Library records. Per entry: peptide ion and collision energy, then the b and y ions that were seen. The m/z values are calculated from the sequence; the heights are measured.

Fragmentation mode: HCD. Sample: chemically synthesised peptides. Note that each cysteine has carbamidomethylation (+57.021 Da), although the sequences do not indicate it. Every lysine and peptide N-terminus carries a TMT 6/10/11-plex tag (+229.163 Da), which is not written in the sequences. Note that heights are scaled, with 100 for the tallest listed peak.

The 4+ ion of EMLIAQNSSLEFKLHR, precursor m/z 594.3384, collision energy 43
```
175.1190; 33% <y(1)>
312.1779; 6% <y(2)>
359.2128; 35% <b(1)>
391.7635; 2% <y(4) 2+>
425.2619; 6% <y(3)>
465.2978; 13% <y(5) 2+>
490.2533; 74% <b(2)>
529.8190; 8% <y(6) 2+>
586.3611; 9% <y(7) 2+>
603.3373; 100% <b(3)>
629.8771; 12% <y(8) 2+>
673.3931; 15% <y(9) 2+>
716.4214; 34% <b(4)>
730.4146; 12% <y(10) 2+>
782.5198; 2% <y(4)>
787.4586; 11% <b(5)>
794.4438; 3% <y(11) 2+>
829.9624; 3% <y(12) 2+>
929.5883; 2% <y(5)>
1058.6309; 2% <y(6)>
1171.7148; 1% <y(7)>
```

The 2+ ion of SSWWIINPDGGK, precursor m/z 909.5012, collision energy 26
```
317.2022; 11% <b(1)>
376.2757; 7% <y(1)>
404.2343; 13% <b(2)>
433.2972; 3% <y(2)>
490.3187; 100% <y(3)>
590.3136; 30% <b(3)>
605.3456; 4% <y(4)>
702.3984; 80% <y(5)>
776.3929; 38% <b(4)>
816.4413; 66% <y(6)>
889.4769; 58% <b(5)>
929.5254; 51% <y(7)>
1002.5610; 57% <b(6)>
1042.6094; 28% <y(8)>
1116.6040; 52% <b(7)>
1213.6567; 2% <b(8)>
1228.6887; 21% <y(9)>
1328.6836; 50% <b(9)>
1385.7051; 1% <b(10)>
1414.7681; 7% <y(10)>
1442.7266; 2% <b(11)>
1501.8000; 5% <y(11)>
```

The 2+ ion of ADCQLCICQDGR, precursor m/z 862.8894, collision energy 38
```
175.1190; 12% <y(1)>
232.1404; 100% <y(2)>
301.2073; 13% <b(1)>
347.1674; 9% <y(3)>
416.2343; 39% <b(2)>
475.2259; 4% <y(4)>
576.2649; 8% <b(3)>
635.2566; 7% <y(5)>
704.3235; 25% <b(4)>
748.3406; 5% <y(6)>
817.4075; 23% <b(5)>
908.3713; 8% <y(7)>
977.4382; 21% <b(6)>
1021.4554; 5% <y(8)>
1090.5222; 7% <b(7)>
1149.5139; 2% <y(9)>
1250.5529; 2% <b(8)>
1309.5446; 13% <y(10)>
1424.5715; 4% <y(11)>
1493.6384; 4% <b(10)>
```

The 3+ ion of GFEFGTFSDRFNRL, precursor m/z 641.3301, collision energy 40
```
132.1019; 7% <y(1)>
287.1917; 15% <b(1)>
288.2030; 5% <y(2)>
353.2114; 28% <y(5) 2+>
402.2459; 5% <y(3)>
434.2601; 29% <b(2)>
549.3143; 16% <y(4)>
563.3027; 100% <b(3)>
680.3439; 11% <y(11) 2+>
687.3380; 6% <b(10) 2+>
705.4155; 4% <y(5)>
710.3711; 21% <b(4)>
767.3926; 36% <b(5)>
817.8937; 12% <b(12) 2+>
868.4402; 19% <b(6)>
1015.5087; 3% <b(7)>
1217.5676; 6% <b(9)>
```

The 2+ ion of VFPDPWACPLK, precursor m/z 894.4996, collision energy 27
```
329.2386; 36% <b(1)>
376.2757; 15% <y(1)>
476.3070; 55% <b(2)>
550.8098; 4% <y(7) 2+>
573.3598; 1% <b(3)>
586.4125; 23% <y(3)>
656.8497; 5% <y(9) 2+>
688.3867; 100% <b(4)>
730.3839; 19% <y(10) 2+>
746.4432; 11% <y(4)>
817.4803; 7% <y(5)>
971.5188; 3% <b(6)>
1042.5559; 3% <b(7)>
1100.6124; 45% <y(7)>
1202.5865; 3% <b(8)>
1312.6921; 10% <y(9)>
1412.7234; 1% <b(10)>
1459.7605; 3% <y(10)>
```

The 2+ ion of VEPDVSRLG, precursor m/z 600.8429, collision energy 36
```
189.1234; 11% <y(2)>
329.2386; 43% <b(1)>
345.2245; 6% <y(3)>
432.2565; 7% <y(4)>
458.2812; 68% <b(2)>
506.7849; 10% <b(7) 2+>
531.3250; 96% <y(5)>
646.3519; 4% <y(6)>
670.3609; 100% <b(4)>
743.4046; 50% <y(7)>
769.4293; 19% <b(5)>
856.4614; 19% <b(6)>
872.4472; 13% <y(8)>
```

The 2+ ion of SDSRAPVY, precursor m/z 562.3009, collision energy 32
```
182.0812; 29% <y(1)>
281.1496; 11% <y(2)>
338.1848; 27% <b(4) 2+>
373.7034; 30% <b(5) 2+>
378.2024; 70% <y(3)>
422.2297; 50% <b(6) 2+>
432.2292; 67% <b(2)>
449.2395; 6% <y(4)>
471.7639; 48% <b(7) 2+>
675.3623; 9% <b(4)>
692.3726; 100% <y(6)>
746.3994; 26% <b(5)>
942.5206; 7% <b(7)>
```

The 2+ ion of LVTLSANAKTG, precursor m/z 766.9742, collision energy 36
```
343.2543; 100% <b(1)>
442.3227; 52% <b(2)>
534.3448; 16% <y(3)>
543.3704; 41% <b(3)>
605.3820; 13% <y(4)>
656.4544; 18% <b(4)>
678.9344; 21% <b(9) 2+>
719.4249; 15% <y(5)>
729.4583; 6% <b(10) 2+>
743.4865; 16% <b(5)>
790.4620; 15% <y(6)>
814.5236; 8% <b(6)>
877.4941; 26% <y(7)>
928.5665; 11% <b(7)>
990.5781; 13% <y(8)>
999.6036; 7% <b(8)>
1091.6259; 25% <y(9)>
1190.6942; 23% <y(10)>
```

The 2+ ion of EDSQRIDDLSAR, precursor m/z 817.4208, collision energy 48
```
175.1190; 100% <y(1)>
246.1561; 12% <y(2)>
333.1881; 9% <y(3)>
359.2128; 29% <b(1)>
446.2722; 41% <y(4)>
474.2397; 64% <b(2)>
561.2718; 27% <b(3)>
594.7883; 2% <b(8) 2+>
676.3260; 3% <y(6)>
689.3303; 16% <b(4)>
789.4101; 2% <y(7)>
845.4315; 2% <b(5)>
1188.5695; 2% <b(8)>
```

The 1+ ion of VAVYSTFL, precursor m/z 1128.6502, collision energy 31
```
329.2386; 37% <b(1)>
400.2757; 73% <b(2)>
499.3441; 100% <b(3)>
662.4075; 58% <b(4)>
749.4395; 37% <b(5)>
850.4872; 25% <b(6)>
997.5556; 13% <b(7)>
```

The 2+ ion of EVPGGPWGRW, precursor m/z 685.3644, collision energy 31
```
205.0972; 5% <y(1)>
359.2128; 65% <b(1)>
361.1983; 2% <y(2)>
418.2197; 3% <y(3)>
456.7274; 2% <y(8) 2+>
458.2812; 78% <b(2)>
506.2616; 1% <y(9) 2+>
555.3340; 3% <b(3)>
583.3194; 43% <b(9) 2+>
604.2991; 1% <y(4)>
612.3555; 7% <b(4)>
669.3769; 40% <b(5)>
701.3518; 5% <y(5)>
758.3733; 4% <y(6)>
766.4297; 2% <b(6)>
815.3947; 7% <y(7)>
912.4475; 100% <y(8)>
952.5090; 10% <b(7)>
1009.5305; 7% <b(8)>
1011.5159; 32% <y(9)>
```

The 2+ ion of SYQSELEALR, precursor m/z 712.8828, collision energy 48
```
175.1190; 100% <y(1)>
288.2030; 11% <y(2)>
317.2022; 41% <b(1)>
359.2401; 35% <y(3)>
480.2656; 27% <b(2)>
488.2827; 5% <y(4)>
601.3668; 14% <y(5)>
608.3242; 32% <b(3)>
695.3562; 23% <b(4)>
730.4094; 3% <y(6)>
817.4414; 5% <y(7)>
824.3987; 45% <b(5)>
937.4828; 10% <b(6)>
945.5000; 2% <y(8)>
1066.5254; 6% <b(7)>
1108.5634; 2% <y(9)>
1137.5625; 1% <b(8)>
```

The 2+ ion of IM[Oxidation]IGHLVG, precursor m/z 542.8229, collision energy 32
```
175.1077; 2% <y(2)>
288.1918; 2% <y(3)>
343.2543; 2% <b(1)>
399.2307; 100% <b(5) 2+>
455.7727; 34% <b(6) 2+>
490.2897; 3% <b(2)>
505.3069; 10% <b(7) 2+>
603.3737; 4% <b(3)>
660.3952; 14% <b(4)>
797.4541; 13% <b(5)>
```